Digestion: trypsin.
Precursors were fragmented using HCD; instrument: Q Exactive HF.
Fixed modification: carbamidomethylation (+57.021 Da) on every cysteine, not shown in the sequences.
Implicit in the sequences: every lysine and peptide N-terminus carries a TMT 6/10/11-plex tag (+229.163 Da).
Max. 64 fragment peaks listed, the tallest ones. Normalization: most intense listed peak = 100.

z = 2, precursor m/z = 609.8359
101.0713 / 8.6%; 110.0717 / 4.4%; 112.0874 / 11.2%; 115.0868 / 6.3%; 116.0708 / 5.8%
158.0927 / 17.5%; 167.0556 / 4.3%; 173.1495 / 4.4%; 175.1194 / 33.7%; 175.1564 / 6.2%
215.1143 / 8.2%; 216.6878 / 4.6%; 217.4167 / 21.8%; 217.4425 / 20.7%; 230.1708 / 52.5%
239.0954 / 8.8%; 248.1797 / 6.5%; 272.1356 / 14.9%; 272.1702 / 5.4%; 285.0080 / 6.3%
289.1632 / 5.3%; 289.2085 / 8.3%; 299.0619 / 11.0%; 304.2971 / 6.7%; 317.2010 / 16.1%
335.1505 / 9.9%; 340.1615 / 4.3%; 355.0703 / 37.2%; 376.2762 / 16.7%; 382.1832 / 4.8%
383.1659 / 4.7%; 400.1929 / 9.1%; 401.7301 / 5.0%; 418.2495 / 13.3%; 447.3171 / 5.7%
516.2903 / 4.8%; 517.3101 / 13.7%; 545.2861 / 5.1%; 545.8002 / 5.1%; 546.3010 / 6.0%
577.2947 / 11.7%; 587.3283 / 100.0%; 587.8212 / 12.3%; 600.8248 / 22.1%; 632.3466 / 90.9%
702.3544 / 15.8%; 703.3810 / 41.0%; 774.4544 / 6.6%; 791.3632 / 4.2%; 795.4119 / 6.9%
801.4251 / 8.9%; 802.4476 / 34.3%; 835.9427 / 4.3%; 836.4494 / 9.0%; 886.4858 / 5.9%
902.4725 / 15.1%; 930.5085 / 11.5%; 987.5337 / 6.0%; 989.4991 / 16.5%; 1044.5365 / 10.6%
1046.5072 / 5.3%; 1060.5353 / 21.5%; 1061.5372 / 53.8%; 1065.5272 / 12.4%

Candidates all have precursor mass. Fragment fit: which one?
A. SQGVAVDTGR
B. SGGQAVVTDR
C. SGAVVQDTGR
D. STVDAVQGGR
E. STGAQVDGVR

Which one? D, STVDAVQGGR.

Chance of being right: 99%
Identified fragments:
y1 175.1194
y3 289.1632
y5 516.2903
y6 587.3283
y7 702.3544
y8 801.4251
y9 902.4725
b1 317.2010
b2 418.2495
b3 517.3101
b4 632.3466
b5 703.3810
b6 802.4476
b7 930.5085
b8 987.5337
y1-NH3 158.0927
y2-NH3 215.1143
y3-NH3 272.1356
y4-NH3 400.1929
a1 289.2085
a6 774.4544
p-H2O²⁺ 600.8248
imm. Q 101.0713
imm. R-NH3 112.0874
intact tag 230.1708